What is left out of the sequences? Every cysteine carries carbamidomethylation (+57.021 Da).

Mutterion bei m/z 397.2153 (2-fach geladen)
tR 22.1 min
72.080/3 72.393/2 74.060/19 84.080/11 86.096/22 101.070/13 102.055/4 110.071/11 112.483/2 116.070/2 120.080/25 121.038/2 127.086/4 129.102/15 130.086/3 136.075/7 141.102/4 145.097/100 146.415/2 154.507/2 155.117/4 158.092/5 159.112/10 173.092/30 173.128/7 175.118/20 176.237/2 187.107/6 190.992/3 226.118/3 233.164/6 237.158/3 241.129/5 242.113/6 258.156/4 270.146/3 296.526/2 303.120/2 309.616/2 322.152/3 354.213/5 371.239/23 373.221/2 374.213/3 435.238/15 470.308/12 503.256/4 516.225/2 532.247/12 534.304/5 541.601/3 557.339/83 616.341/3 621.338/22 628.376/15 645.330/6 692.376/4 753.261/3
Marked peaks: y1 = 175.118, y2 = 322.152, y3 = 435.238, y4 = 534.304, y5 = 621.338, y6 = 692.376, b2 = 173.092, y1-NH3 = 158.092, y2-CH4SO = 258.156, y3-CH4SO = 371.239, y4-CH4SO = 470.308, y5-CH4SO = 557.339, y6-CH4SO = 628.376, b3-H2O = 242.113, a1 = 74.060, a2 = 145.097, int. SV-CO = 159.112, int. SV = 187.107, immonium V = 72.080, immonium L/I = 86.096
First choice: TASVLM[Oxidation]R, firm
Modifications: oxidation on M6 | Monoisotopic mass: 792.4164 Da | Mass error: -0.4 ppm | Share of listed intensity explained: 68% | Protein: Protein translocase subunit SecA (secA, A0A0T7APW0) | Location: 1027-1033 | Organism: Prevotella intermedia | Precursor neutral mass: 792.416 Da

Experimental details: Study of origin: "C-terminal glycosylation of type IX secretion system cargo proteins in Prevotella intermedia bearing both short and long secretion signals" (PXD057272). The material is from Prevotella intermedia ATCC 25611 = DSM 20706. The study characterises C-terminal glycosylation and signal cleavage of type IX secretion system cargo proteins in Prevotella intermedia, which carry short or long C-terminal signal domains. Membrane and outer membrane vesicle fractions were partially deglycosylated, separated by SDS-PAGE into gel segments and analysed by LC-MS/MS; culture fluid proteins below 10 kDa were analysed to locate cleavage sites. Enzyme used for proteolysis: trypsin. The instrument used was Orbitrap Fusion Lumos.